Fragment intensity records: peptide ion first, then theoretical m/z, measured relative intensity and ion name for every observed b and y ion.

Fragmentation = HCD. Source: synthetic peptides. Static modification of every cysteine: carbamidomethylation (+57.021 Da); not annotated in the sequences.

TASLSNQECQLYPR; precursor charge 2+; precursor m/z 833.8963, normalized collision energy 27
  173.092;0.134 [b2]
  175.119;0.060 [y1]
  260.124;0.212 [b3]
  272.172;1.000 [y2]
  373.208;0.036 [b4]
  435.235;0.537 [y3]
  460.240;0.040 [b5]
  547.258;0.015 [y8++]
  548.319;0.123 [y4]
  574.283;0.021 [b6]
  604.280;0.025 [y9++]
  647.796;0.047 [y10++]
  676.378;0.110 [y5]
  702.342;0.042 [b7]
  704.338;0.054 [y11++]
  747.854;0.065 [y12++]
  783.372;0.008 [y13++]
  831.384;0.031 [b8]
  836.408;0.271 [y6]
  965.451;0.323 [y7]
  991.415;0.012 [b9]
  1093.510;0.203 [y8]
  1119.474;0.031 [b10]
  1207.552;0.308 [y9]
  1232.558;0.053 [b11]
  1294.584;0.542 [y10]
  1395.621;0.051 [b12]
  1407.669;0.053 [y11]
  1494.701;0.066 [y12]

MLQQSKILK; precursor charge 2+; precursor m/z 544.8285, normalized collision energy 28
  147.113;0.390 [y1]
  245.132;0.420 [b2]
  260.197;0.238 [y2]
  358.692;0.013 [b6++]
  373.190;0.179 [b3]
  373.281;0.086 [y3]
  415.234;0.014 [b7++]
  422.766;0.437 [y7++]
  479.308;0.644 [y8++]
  501.249;0.067 [b4]
  501.376;0.076 [y4]
  588.281;0.054 [b5]
  588.408;0.291 [y5]
  716.466;0.595 [y6]
  829.460;0.306 [b7]
  844.525;1.000 [y7]
  942.544;0.223 [b8]
  957.609;0.206 [y8]

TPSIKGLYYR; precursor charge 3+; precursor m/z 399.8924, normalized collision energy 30
  175.119;0.189 [y1]
  199.108;0.079 [b2]
  338.182;0.162 [y2]
  400.227;1.000 [y6++]
  456.769;0.090 [y7++]
  500.285;0.631 [y8++]
  501.246;0.294 [y3]
  512.279;0.027 [b9++]
  548.811;0.508 [y9++]
  614.330;0.065 [y4]
  671.351;0.549 [y5]
  799.446;0.287 [y6]
  912.530;0.026 [y7]

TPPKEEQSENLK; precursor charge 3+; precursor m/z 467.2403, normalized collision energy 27
  147.113;0.024 [y1]
  199.108;0.097 [b2]
  260.197;0.011 [y2]
  277.153;0.001 [b5++]
  295.661;0.004 [y5++]
  296.160;0.002 [b3]
  341.674;0.003 [b6++]
  359.690;0.001 [y6++]
  374.240;0.014 [y3]
  424.211;0.001 [y7++]
  503.282;0.013 [y4]
  513.741;0.001 [b9++]
  552.780;0.052 [y9++]
  570.762;0.002 [b10++]
  590.314;0.069 [y5]
  601.307;1.000 [y10++]
  649.833;0.213 [y11++]
  682.341;0.004 [b6]
  718.373;0.017 [y6]
  810.399;0.002 [b7]
  847.416;0.018 [y7]
  976.458;0.071 [y8]
  1104.553;0.006 [y9]
  1140.517;0.001 [b10]

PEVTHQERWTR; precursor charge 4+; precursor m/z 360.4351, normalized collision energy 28
  175.119;0.108 [y1]
  227.103;0.155 [b2]
  231.627;0.004 [y3++]
  276.167;0.058 [y2]
  282.642;0.051 [b5++]
  309.677;0.091 [y4++]
  326.171;0.082 [b3]
  326.498;0.045 [b8+++]
  338.174;0.370 [y7+++]
  346.672;0.018 [b6++]
  371.856;0.304 [y8+++]
  374.198;0.237 [y5++]
  404.879;0.166 [y9+++]
  411.193;0.010 [b7++]
  422.207;0.022 [b10+++]
  427.219;0.088 [b4]
  438.228;1.000 [y6++]
  447.893;0.142 [y10+++]
  462.246;0.096 [y3]
  489.244;0.034 [b8++]
  506.757;0.581 [y7++]
  557.281;0.996 [y8++]
  564.278;0.019 [b5]
  606.815;0.099 [y9++]
  618.347;0.009 [y4]

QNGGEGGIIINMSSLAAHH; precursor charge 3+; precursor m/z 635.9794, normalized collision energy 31
  156.077;0.349 [y1]
  243.109;0.083 [b2]
  293.136;0.286 [y2]
  361.683;0.038 [y7++]
  364.173;0.261 [y3]
  427.203;0.133 [y8++]
  435.210;0.428 [y4]
  484.224;0.137 [y9++]
  540.766;0.154 [y10++]
  548.294;0.242 [y5]
  597.308;0.094 [y11++]
  600.237;0.160 [b7]
  635.326;0.489 [y6]
  682.361;0.048 [y13++]
  710.872;0.086 [y14++]
  713.321;0.541 [b8]
  722.358;1.000 [y7]
  826.405;0.424 [b9]
  853.398;0.467 [y8]
  967.441;0.828 [y9]
  1053.532;0.042 [b11]
  1080.526;0.368 [y10]
  1193.609;0.102 [y11]

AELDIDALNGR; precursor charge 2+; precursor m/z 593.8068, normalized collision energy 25
  201.087;1.000 [b2]
  232.140;0.170 [y2]
  314.171;0.217 [b3]
  346.183;0.155 [y3]
  429.198;0.569 [b4]
  459.267;0.141 [y4]
  493.767;0.221 [y9++]
  530.305;0.244 [y5]
  542.282;0.229 [b5]
  558.288;0.020 [y10++]
  645.331;0.829 [y6]
  657.309;0.068 [b6]
  728.346;0.120 [b7]
  758.416;0.437 [y7]
  841.430;0.047 [b8]
  873.442;0.683 [y8]
  986.527;0.472 [y9]

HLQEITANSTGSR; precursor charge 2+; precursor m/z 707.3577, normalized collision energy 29
  175.119;0.119 [y1]
  251.150;1.000 [b2]
  379.209;0.179 [b3]
  507.252;0.061 [y5]
  508.251;0.154 [b4]
  620.302;0.071 [b12++]
  621.336;0.179 [b5]
  692.332;0.187 [y7]
  793.380;0.299 [y8]
  906.464;0.190 [y9]
  1035.506;0.344 [y10]
  1163.565;0.983 [y11]
  1276.649;0.142 [y12]

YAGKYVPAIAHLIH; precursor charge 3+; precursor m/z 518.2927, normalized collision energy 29
  156.077;0.614 [y1]
  235.108;0.270 [b2]
  260.156;0.249 [y4++]
  269.161;0.215 [y2]
  292.129;0.042 [b3]
  295.674;0.322 [y5++]
  341.682;0.020 [b6++]
  352.216;0.193 [y6++]
  382.245;0.180 [y3]
  387.735;0.023 [y7++]
  390.208;0.172 [b7++]
  420.224;0.102 [b4]
  425.727;0.141 [b8++]
  436.261;1.000 [y8++]
  482.269;0.070 [b9++]
  485.795;0.088 [y9++]
  517.787;0.032 [b10++]
  519.304;0.543 [y4]
  567.327;0.110 [y10++]
  583.287;0.110 [b5]
  586.317;0.195 [b11++]
  590.341;0.638 [y5]
  631.374;0.054 [y11++]
  642.859;0.159 [b12++]
  659.885;0.255 [y12++]
  682.356;0.359 [b6]
  695.404;0.115 [y13++]
  699.401;0.106 [b13++]
  703.425;0.212 [y6]
  774.462;0.144 [y7]
  850.446;0.572 [b8]
  871.515;0.522 [y8]
  963.530;0.081 [b9]
  970.583;0.040 [y9]
  1034.567;0.098 [b10]
  1133.647;0.045 [y10]

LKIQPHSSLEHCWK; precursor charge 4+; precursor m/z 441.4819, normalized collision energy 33
  147.113;0.211 [y1]
  242.186;0.179 [b2]
  247.115;0.013 [y3++]
  315.644;0.228 [y4++]
  333.192;0.305 [y2]
  355.270;0.050 [b3]
  359.224;0.026 [b6++]
  380.166;0.018 [y5++]
  395.182;0.097 [y9+++]
  402.740;0.017 [b7++]
  427.533;0.196 [y10+++]
  436.708;0.043 [y6++]
  446.256;0.063 [b8++]
  480.224;0.069 [y7++]
  483.329;0.030 [b4]
  493.223;0.555 [y3]
  502.798;0.022 [b9++]
  507.914;0.046 [y12+++]
  523.740;0.243 [y8++]
  539.605;0.026 [b13+++]
  550.612;0.195 [y13+++]
  592.269;0.679 [y9++]
  630.282;0.390 [y4]
  640.796;1.000 [y10++]
  704.825;0.030 [y11++]
  759.324;0.221 [y5]
  761.367;0.103 [y12++]
  872.408;0.137 [y6]
  891.505;0.021 [b8]
  959.440;0.219 [y7]
  1046.472;0.487 [y8]
  1133.631;0.014 [b10]
  1183.531;0.076 [y9]
  1280.584;0.047 [y10]

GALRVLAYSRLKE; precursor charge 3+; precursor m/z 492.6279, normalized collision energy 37
  129.066;0.168 [b2]
  148.060;0.815 [y1]
  199.629;0.198 [b4++]
  242.150;0.089 [b3]
  249.163;0.096 [b5++]
  276.155;0.202 [y2]
  305.705;0.050 [b6++]
  341.224;0.055 [b7++]
  389.239;0.040 [y3]
  398.251;0.738 [b4]
  433.740;0.048 [y7++]
  497.319;0.882 [b5]
  544.322;0.378 [b10++]
  545.341;0.148 [y4]
  610.404;0.788 [b6]
  617.867;0.149 [y10++]
  632.373;1.000 [y5]
  664.912;0.839 [b12++]
  674.409;0.889 [y11++]
  681.441;0.822 [b7]
  709.928;0.054 [y12++]
  795.436;0.968 [y6]
  844.504;0.078 [b8]
  866.473;0.713 [y7]
  979.557;0.076 [y8]

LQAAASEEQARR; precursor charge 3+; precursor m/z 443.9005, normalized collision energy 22
  175.119;0.003 [y1]
  242.150;0.142 [b2]
  265.662;0.001 [y4++]
  313.187;0.024 [b3]
  330.183;0.005 [y5++]
  384.224;0.003 [b4]
  394.704;0.003 [y6++]
  402.257;0.001 [y3]
  438.220;0.092 [y7++]
  455.261;0.001 [b5]
  473.739;0.042 [y8++]
  509.257;0.122 [y9++]
  530.316;0.001 [y4]
  544.776;1.000 [y10++]
  608.805;0.138 [y11++]